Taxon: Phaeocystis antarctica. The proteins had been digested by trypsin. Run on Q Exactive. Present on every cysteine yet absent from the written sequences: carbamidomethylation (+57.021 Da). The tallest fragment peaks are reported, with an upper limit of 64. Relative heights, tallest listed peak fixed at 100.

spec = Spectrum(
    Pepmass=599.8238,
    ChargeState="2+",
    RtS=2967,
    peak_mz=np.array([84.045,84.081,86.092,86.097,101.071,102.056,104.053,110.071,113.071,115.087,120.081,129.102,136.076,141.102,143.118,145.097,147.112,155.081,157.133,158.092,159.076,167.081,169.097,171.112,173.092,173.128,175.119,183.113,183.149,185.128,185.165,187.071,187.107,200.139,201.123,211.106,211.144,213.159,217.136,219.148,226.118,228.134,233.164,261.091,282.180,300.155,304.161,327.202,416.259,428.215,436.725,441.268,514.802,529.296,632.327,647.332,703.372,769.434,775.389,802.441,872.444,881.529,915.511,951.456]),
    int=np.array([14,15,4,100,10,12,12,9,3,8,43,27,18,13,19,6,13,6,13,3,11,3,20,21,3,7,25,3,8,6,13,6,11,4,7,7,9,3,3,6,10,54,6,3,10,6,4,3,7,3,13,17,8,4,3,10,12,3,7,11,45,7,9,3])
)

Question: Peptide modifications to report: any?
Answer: No, none to report.

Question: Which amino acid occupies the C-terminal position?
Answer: Arginine (R).

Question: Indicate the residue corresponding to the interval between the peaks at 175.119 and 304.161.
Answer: Subtraction gives 129.042, which matches the residue mass of glutamate (E) (129.043).

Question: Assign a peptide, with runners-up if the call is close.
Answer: LNVPQLTEER, probability 0.99

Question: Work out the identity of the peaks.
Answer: 84.045 -> imm. E-H2O, 86.097 -> imm. L/I, 101.071 -> imm. Q, 102.056 -> imm. E, 158.092 -> y1-NH3, 175.119 -> y1, 200.139 -> a2, 211.106 -> b2-NH3, 228.134 -> b2, 304.161 -> y2, 327.202 -> b3, 428.215 -> y7-NH3^2+, 436.725 -> y7^2+, 647.332 -> y5, 775.389 -> y6, 872.444 -> y7

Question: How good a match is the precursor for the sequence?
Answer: Expected m/z 599.8250; deviation -1.9 ppm.